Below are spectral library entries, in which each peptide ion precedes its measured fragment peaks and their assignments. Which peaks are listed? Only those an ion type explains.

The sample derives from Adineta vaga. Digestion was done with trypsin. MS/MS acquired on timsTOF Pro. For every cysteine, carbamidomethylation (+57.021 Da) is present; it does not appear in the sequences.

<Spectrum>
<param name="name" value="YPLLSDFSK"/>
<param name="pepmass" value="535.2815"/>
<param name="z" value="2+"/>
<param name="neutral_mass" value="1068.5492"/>
<ions>
<Peak mz="234.145" intensity="6" label="y2"/>
<Peak mz="235.107" intensity="5" label="int. FS"/>
<Peak mz="374.209" intensity="6" label="b3"/>
<Peak mz="381.215" intensity="16" label="y3"/>
<Peak mz="445.244" intensity="4" label="y8-NH3^2"/>
<Peak mz="453.751" intensity="33" label="y8^2"/>
<Peak mz="478.239" intensity="4" label="y4-H2O"/>
<Peak mz="496.245" intensity="9" label="y4"/>
<Peak mz="526.286" intensity="20" label="precursor-H2O^2"/>
<Peak mz="565.269" intensity="7" label="y5-H2O"/>
<Peak mz="583.274" intensity="42" label="y5"/>
<Peak mz="696.356" intensity="93" label="y6"/>
<Peak mz="809.442" intensity="100" label="y7"/>
<Peak mz="906.498" intensity="36" label="y8"/>
</ions>
</Spectrum>
ID confidence: high, 99%

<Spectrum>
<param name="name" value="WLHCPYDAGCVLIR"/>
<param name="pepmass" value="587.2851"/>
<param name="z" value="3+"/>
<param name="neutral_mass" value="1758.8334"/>
<ions>
<Peak mz="401.289" intensity="55" label="y3"/>
<Peak mz="437.231" intensity="15" label="b3"/>
<Peak mz="486.705" intensity="30" label="b7^2"/>
<Peak mz="500.358" intensity="100" label="y4"/>
<Peak mz="569.269" intensity="19" label="a4"/>
<Peak mz="581.280" intensity="6" label="precursor-H2O^3"/>
<Peak mz="582.305" intensity="9" label="y10^2"/>
<Peak mz="597.262" intensity="12" label="b4"/>
<Peak mz="660.389" intensity="84" label="y5"/>
<Peak mz="662.315" intensity="7" label="y11^2"/>
<Peak mz="694.312" intensity="11" label="b5"/>
<Peak mz="717.408" intensity="98" label="y6"/>
<Peak mz="730.844" intensity="9" label="y12^2"/>
<Peak mz="788.445" intensity="46" label="y7"/>
<Peak mz="829.380" intensity="7" label="a6"/>
<Peak mz="857.379" intensity="11" label="b6"/>
<Peak mz="903.470" intensity="49" label="y8"/>
<Peak mz="972.398" intensity="15" label="b7"/>
<Peak mz="973.400" intensity="16" label="b7 iso1"/>
<Peak mz="1043.444" intensity="11" label="b8"/>
<Peak mz="1100.466" intensity="18" label="b9"/>
<Peak mz="1163.587" intensity="6" label="y10"/>
<Peak mz="1164.590" intensity="7" label="y10 iso1"/>
</ions>
</Spectrum>
ID confidence: high, 99%